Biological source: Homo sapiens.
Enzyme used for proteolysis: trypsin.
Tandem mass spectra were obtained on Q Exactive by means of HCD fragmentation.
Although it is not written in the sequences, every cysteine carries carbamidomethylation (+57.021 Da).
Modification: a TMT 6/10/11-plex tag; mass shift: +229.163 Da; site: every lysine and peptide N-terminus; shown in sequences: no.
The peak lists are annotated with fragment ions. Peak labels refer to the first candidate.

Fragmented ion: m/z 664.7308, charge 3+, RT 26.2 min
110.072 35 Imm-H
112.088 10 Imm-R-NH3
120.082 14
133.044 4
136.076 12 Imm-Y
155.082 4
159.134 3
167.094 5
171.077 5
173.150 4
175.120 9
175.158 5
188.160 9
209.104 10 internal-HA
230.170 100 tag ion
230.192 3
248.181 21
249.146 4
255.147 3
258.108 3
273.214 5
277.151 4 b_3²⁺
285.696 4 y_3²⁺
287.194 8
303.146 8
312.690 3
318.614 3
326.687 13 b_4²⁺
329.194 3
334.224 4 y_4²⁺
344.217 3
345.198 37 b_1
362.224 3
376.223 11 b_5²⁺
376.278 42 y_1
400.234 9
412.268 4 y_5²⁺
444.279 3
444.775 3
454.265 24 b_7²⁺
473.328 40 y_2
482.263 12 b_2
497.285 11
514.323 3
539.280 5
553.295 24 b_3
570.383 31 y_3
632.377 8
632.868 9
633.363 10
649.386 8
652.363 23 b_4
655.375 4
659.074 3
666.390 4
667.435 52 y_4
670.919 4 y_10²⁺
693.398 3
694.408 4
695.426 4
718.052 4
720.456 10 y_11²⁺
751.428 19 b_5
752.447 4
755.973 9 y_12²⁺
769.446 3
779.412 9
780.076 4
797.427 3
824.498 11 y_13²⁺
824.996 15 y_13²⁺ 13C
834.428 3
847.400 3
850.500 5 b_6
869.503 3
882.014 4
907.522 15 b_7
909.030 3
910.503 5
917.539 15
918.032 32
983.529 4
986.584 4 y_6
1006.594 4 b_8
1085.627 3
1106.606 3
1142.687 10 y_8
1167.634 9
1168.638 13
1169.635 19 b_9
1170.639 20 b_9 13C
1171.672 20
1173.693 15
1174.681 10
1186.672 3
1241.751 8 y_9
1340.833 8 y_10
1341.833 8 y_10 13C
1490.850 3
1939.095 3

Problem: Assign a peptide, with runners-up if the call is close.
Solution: DHAVVVGVYRPPPK
Conf.: 99%

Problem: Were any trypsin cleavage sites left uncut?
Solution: Missed sites: 0.

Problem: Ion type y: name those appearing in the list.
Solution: y1, y2, y3, y4, y5, y6, y8, y9, y10, y11, y12 and y13.

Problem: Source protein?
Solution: rRNA 2'-O-methyltransferase fibrillarin (FBL, P22087), residues 305 to 318.

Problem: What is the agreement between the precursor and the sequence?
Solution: Calculated m/z 664.7313 implies an error of -0.8 ppm.